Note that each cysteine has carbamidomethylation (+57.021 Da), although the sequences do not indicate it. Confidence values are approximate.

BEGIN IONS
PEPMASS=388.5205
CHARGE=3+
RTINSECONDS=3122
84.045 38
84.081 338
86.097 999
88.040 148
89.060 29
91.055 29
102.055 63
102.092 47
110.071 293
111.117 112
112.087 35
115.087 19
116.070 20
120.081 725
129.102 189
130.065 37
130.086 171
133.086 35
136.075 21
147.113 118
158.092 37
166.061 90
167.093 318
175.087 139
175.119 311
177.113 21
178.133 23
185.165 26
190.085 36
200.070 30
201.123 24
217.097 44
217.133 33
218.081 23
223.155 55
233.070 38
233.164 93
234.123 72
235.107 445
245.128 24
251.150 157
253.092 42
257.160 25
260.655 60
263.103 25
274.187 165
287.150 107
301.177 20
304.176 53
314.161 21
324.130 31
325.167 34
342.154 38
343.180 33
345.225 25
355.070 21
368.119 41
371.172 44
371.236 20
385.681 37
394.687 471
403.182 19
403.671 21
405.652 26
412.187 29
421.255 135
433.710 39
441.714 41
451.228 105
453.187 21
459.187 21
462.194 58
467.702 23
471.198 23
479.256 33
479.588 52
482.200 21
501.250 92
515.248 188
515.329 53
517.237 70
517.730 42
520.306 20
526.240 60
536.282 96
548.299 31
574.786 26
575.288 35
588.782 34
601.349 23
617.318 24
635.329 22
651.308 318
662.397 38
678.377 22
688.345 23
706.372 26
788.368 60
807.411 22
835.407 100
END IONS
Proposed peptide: DFLHDDFVR (prob. 0.99)
Mods: none | Calculated monoisotopic mass: 1162.5407 Da | Matched intensity: 53% | Bond coverage: 7 of 8 | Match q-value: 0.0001 | Protein's organism: Moorella thermoacetica | Measured neutral mass: 1162.540 Da | Order not shown by the fragments: D1-F2
Peak identities:
ion	m/z
immonium L/I	86.097
a1	88.040
immonium H	110.071
immonium R-NH3	112.087
immonium F	120.081
y1-NH3	158.092
y1	175.119
int(LH-CO)	223.155
a2	235.107
int(LH)	251.150
int(HD)	253.092
y2-NH3	257.160
b2	263.103
y2	274.187
int(HDD)	368.119
y6-H2O++	385.681
y6++	394.687
y3	421.255
y7++	451.228
y4	536.282
y5	651.308
y6	788.368

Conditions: The sample analysed here came from Moorella thermoacetica ATCC 39073. Spores lysed by bead beating, proteins given a short SDS-PAGE migration and in-gel trypsin digestion; nanoLC C18 75-min gradient on a Q Exactive Plus, data-dependent HCD, label-free spectral counting. Sample details: strain: ATCC 39073; material: spores; treatment: sporulation at 55 °C; medium: meat liver agar; extract: total spore protein extract. The proteins were cleaved with trypsin. Recorded with HCD fragmentation (instrument: Exactive Plus).